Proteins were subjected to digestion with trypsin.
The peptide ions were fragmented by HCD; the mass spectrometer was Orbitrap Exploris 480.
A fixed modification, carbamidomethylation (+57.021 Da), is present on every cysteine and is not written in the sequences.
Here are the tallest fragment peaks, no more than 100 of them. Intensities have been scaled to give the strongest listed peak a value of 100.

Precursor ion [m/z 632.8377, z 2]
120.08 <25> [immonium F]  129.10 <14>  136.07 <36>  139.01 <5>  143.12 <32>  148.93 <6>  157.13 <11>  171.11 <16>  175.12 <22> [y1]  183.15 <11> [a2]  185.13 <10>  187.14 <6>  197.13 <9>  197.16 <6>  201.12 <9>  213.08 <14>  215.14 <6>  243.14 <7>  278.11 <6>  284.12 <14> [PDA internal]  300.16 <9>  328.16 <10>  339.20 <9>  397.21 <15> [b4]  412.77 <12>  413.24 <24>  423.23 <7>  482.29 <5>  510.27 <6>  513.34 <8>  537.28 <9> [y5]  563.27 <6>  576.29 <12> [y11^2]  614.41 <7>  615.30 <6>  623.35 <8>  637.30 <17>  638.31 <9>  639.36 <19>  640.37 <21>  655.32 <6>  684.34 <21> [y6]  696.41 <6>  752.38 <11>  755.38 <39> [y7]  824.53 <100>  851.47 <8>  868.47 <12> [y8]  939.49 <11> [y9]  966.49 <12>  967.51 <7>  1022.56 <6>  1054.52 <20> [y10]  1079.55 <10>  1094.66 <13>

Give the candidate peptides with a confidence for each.
LPDALAFFGGTR
P(correct): 99%
Other possibilities: n/a

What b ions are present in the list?
b4.

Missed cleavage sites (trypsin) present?
Missed sites: 0.